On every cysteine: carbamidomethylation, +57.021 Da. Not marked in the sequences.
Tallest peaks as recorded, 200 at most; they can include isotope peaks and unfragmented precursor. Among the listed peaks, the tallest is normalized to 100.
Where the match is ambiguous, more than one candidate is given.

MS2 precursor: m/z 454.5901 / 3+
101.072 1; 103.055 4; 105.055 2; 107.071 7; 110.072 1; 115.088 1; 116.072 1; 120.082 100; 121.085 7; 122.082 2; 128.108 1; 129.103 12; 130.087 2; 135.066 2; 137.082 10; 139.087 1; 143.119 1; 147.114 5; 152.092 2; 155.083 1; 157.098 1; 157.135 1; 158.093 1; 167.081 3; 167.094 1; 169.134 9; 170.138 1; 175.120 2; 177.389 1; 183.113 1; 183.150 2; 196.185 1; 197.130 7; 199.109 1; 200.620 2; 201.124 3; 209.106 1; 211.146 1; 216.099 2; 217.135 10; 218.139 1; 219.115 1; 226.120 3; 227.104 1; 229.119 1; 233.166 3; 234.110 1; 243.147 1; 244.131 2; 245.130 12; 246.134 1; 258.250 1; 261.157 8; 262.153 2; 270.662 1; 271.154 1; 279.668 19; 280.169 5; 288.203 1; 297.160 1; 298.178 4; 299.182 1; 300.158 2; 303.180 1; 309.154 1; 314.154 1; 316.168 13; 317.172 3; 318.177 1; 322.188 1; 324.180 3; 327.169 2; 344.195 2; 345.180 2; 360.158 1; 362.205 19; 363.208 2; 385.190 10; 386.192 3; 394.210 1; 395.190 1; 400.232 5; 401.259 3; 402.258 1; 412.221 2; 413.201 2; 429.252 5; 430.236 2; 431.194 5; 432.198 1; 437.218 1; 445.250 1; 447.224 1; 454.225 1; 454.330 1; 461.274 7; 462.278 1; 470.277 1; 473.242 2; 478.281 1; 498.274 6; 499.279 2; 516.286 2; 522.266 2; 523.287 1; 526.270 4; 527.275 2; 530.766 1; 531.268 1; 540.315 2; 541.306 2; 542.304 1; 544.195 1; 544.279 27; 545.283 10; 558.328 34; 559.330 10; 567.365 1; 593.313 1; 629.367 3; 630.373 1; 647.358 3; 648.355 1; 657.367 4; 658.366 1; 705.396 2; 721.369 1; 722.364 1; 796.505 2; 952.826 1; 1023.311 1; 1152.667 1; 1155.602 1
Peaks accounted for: imm F 120.082 | y5 558.328 | b5 544.279 | y5(2+) 279.668 | y3 362.205 | b3 316.168 | y1-18 129.103 | b2 245.130 | b5+i 545.283 | y5+i 559.330 | a2 217.135 | int. PV-28 169.134 | y2 261.157 | int. PV 197.130 | y4 461.274 | imm F+i 121.085 | y1 147.114 | int. PVT-18 280.169 | b4 429.252 | int. PVT 298.178 | b5-18 526.270 | b6 657.367 | a4 401.259 | a6 629.367 | b3+i 317.172 | int. VT 201.124 | y5-18 540.315 | y5-17 541.306 | int. PVTN 412.221 | int. TN 216.099 | y2-17 244.131 | y1-17 130.087 | y3-17 345.180 | y3+i 363.208 | y6 705.396 | b5-18+i 527.275 | y3-18 344.195 | int. AID 300.158 | a5 516.286 | int. DIFP 473.242 | a6+i 630.373 | b6+i 658.366 | y2-18 243.147 | int. FPVT 445.250 | y4+i 462.278 | b2+i 246.134 | int. FAID 447.224 | int. VT-18 183.113 | y5-18(2+) 270.662 | b3+2i 318.177 | int. ID 229.119 | int. PVT+i 299.182 | a4+i 402.258 | int. PV-28+i 170.138 | y5-17+i 542.304 | int. FA 219.115 | y5-17(2+) 271.154 | a2+i 218.139
Peptide call: PFAIDIFPVTNK
ID confidence: 99%
Theoretical neutral mass: 1360.7391 Da; Cleavages seen: 10 of 11; Observed mass: 1360.748 Da

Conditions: The sample comes from Homo sapiens. Sample conditions: method: Q Exactive, LC-MS/MS. Digest: trypsin. Dissociation method: HCD.